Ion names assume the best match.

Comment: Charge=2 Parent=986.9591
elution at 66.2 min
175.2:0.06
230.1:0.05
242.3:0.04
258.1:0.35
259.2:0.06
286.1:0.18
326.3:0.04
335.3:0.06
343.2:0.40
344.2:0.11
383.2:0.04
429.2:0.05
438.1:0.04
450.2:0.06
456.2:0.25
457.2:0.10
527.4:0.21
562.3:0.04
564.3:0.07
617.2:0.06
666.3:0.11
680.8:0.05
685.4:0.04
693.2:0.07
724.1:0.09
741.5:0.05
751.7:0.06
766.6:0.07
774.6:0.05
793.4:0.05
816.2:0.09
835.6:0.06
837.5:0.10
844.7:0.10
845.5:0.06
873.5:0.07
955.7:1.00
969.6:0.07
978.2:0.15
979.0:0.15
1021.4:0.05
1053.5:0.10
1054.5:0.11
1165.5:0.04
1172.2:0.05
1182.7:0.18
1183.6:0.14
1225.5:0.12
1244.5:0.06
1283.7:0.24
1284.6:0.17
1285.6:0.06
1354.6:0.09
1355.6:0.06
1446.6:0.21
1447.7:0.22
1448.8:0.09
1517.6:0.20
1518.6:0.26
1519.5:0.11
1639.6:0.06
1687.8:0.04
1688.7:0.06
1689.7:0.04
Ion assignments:
b3: 343.2
a2: 258.1
b4: 456.2
y10: 1283.7
y11 13C: 1447.7
y11: 1446.6
b5 or y8^2: 527.4
y12: 1517.6
y9: 1182.7
b2: 286.1
y10 13C: 1284.6
p-H2O^2: 978.2
y9 13C: 1183.6
b4 13C: 457.2
y8: 1053.5
y14^2: 844.7
y11^2: 724.1
y13^2: 816.2
y5: 693.2
y4: 564.3
y1: 175.2
y14 13C: 1688.7
b9: 1021.4
y14: 1687.8
y9-NH3: 1165.5
b4-H2O: 438.1
Peptide call: [+57.0215]-DIGLAYTETC[+57.0215]VEC[+57.0215]TKR 65%; alternatively D[+57.0215]IGLAYTETC[+57.0215]VEC[+57.0215]TKR 5%; alternatively something unlisted 30%
The site of the modification is ambiguous.

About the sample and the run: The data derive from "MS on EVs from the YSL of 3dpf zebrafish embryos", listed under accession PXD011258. The biological material was derived from Danio rerio. The proteins had been digested by trypsin. Acquisition details: instrument LTQ Orbitrap, fragmentation HCD. MS2 resolution: low (0.5 m/z tolerance).